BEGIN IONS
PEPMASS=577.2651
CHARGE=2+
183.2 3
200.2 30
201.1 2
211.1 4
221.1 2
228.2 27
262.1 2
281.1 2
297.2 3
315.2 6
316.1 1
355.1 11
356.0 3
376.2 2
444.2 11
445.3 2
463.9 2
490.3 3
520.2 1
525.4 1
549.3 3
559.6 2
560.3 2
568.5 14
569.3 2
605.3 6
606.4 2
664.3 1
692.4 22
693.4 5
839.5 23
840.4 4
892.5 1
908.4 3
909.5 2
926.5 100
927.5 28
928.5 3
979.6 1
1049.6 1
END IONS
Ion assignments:
* 376.2 = y3 +NSR
* 490.3 = y4 +N
* 605.3 = y5 +D
* 692.4 = y6 +S
* 839.5 = y7 +F
* 926.5 = y8 +S
* 463.9 = y8(2+)
* 228.2 = b2 +NI
* 315.2 = b3 +S
* 549.3 = b5 +FS
* 664.3 = b6 +D
* 892.5 = b8 +NN
* 908.4 = y8-H2O
* 211.1 = b2-NH3
* 297.2 = b3-H2O
* 444.2 = b4-H2O
* 200.2 = a2
* 568.5 = prec-H2O(2+)
* 606.4 = y5+i
* 693.4 = y6+i
* 840.4 = y7+i
* 927.5 = y8+i
Putative peptide: NISFSDNNSR (prob. 99%)
Precursor mass error: -0.3 ppm; Intensity explained: 87%; Cleavages seen: 7 of 9; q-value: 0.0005; Taxon: Saccharomyces cerevisiae

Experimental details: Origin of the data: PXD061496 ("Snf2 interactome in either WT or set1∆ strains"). The sample originates from Saccharomyces cerevisiae. Digestion was done with trypsin. Instrument of acquisition: Orbitrap Fusion. Expect fragment mass errors of up to 0.5 m/z.